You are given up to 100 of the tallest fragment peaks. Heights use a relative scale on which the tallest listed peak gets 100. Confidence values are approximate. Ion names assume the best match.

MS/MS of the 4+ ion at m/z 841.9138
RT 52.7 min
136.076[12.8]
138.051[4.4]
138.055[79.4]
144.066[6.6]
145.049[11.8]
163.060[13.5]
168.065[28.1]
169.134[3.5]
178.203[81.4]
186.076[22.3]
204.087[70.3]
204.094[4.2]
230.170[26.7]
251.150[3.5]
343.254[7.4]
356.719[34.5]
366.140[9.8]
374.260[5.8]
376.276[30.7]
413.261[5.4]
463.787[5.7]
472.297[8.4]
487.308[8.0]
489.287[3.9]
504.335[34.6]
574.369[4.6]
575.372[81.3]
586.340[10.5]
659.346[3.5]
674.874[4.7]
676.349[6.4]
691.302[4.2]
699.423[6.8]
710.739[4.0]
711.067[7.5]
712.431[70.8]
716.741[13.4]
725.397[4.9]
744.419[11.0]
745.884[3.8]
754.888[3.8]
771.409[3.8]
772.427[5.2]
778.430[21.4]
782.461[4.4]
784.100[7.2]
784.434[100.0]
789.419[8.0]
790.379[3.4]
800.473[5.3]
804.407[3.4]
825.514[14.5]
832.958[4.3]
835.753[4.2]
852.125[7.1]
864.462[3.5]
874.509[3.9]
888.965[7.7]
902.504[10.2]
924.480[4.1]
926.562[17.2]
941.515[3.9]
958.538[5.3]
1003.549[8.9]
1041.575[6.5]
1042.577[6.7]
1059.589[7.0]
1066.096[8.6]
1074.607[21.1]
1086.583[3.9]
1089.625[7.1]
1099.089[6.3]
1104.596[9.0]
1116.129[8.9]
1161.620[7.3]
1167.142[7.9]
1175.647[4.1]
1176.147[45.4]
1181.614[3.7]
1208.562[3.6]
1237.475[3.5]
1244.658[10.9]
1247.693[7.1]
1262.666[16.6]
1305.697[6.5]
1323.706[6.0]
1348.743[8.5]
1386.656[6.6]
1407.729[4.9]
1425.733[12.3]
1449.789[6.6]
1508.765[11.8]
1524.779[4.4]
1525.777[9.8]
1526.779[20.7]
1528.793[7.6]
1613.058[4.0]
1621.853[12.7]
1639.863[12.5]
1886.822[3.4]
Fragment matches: [(376.276, "y1 +K(+229.16)"), (504.335, "y2 +Q"), (575.372, "y3 +A"), (712.431, "y4 +H"), (356.719, "y4^2"), (825.514, "y5 +I"), (413.261, "y5^2"), (926.562, "y6 +T"), (463.787, "y6^2"), (1089.625, "y7 +Y"), (1247.693, "y9 +GT"), (1348.743, "y10 +T"), (674.874, "y10^2"), (1449.789, "y11 +T"), (725.397, "y11^2"), (343.254, "b1 +(+229.16)-L"), (472.297, "b2 +E"), (586.340, "b3 +N"), (699.423, "b4 +I"), (800.473, "b5 +T"), (958.538, "b7 +TG"), (1059.589, "b8 +T"), (1323.706, "b10 +YT"), (487.308, "y2-NH3"), (782.461, "b5-H2O"), (941.515, "b7-NH3"), (1041.575, "b8-H2O"), (1305.697, "b10-H2O"), (138.055, "HexNAc fragment oxonium"), (144.066, "HexNAc fragment oxonium"), (168.065, "HexNAc-2H2O oxonium"), (186.076, "HexNAc-H2O oxonium"), (204.087, "HexNAc oxonium"), (366.140, "HexHexNAc oxonium"), (716.741, "Y0^3"), (784.434, "Y1^3"), (852.125, "Y2^3"), (1074.607, "Y0^2"), (1176.147, "Y1^2"), (251.150, "int(IH)"), (136.076, "imm Y"), (230.170, "intact tag"), (1042.577, "b8-H2O 13C")]
Putative IDs:
  (+229.16)-LEN(+1216.42)ITTGTYTIHAQK(+229.16) | 90%
Modified residues: a TMT 6/10/11-plex tag on the N-terminus, an N-glycan of composition HexNAc2Hex5 on N3 and a TMT 6/10/11-plex tag on K15 | Chemical formula: C136[13C]8H236N24[15N]2O64 | Precursor error: +1.2 ppm | Explained intensity: 64% | Bond coverage: 14 of 14 | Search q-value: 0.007 | Measured neutral mass: 3363.626 Da | Order taken from the database: none

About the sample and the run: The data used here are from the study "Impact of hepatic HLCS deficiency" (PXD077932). Source species: Mus musculus. Sample details: run type: fraction series; material: liver; genotype: Hlcs floxed; time: 24 h fasted; tmt mix: eGFP-injected control and iCre-injected Hlcs liver knockout; fraction: 7. Digestion enzyme: trypsin. Fragmentation by HCD; spectra measured on Orbitrap Fusion Lumos.